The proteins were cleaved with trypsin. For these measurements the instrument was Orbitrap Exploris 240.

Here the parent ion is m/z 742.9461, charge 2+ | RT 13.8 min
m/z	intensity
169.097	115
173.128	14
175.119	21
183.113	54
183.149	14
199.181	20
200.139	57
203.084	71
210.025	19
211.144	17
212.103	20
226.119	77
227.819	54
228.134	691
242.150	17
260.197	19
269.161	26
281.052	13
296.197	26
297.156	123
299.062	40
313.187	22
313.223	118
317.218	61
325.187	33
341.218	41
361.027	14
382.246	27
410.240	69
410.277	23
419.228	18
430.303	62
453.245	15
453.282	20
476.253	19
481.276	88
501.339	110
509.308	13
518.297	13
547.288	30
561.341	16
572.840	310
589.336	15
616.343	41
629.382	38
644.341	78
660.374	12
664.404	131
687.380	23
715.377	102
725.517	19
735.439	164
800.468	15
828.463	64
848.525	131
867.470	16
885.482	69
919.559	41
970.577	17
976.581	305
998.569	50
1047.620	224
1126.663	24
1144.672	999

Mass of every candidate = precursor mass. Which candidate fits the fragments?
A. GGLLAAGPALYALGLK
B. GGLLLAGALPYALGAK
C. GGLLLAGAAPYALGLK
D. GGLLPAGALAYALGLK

Chosen: D (GGLLPAGALAYALGLK). Counting the matched b and y ions gives 11 for A, 5 for B, 10 for C and 16 for D.

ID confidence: 99%
Marked peaks:
260.197 → y2+
317.218 → y3+
430.303 → y4+
501.339 → y5+
664.404 → y6+
735.439 → y7+
848.525 → y8+
919.559 → y9+
976.581 → y10+
1047.620 → y11+
1144.672 → y12+
572.840 → y12++
629.382 → y13++
228.134 → b3+
341.218 → b4+
509.308 → b6+
200.139 → a3+
313.223 → a4+
169.097 → int. PA
183.149 → int. LP-CO
211.144 → int. LP
226.119 → int. PAG
242.150 → int. GAL
297.156 → int. PAGA
313.187 → int. AGAL
410.240 → int. PAGAL
419.228 → int. ALAY
481.276 → int. PAGALA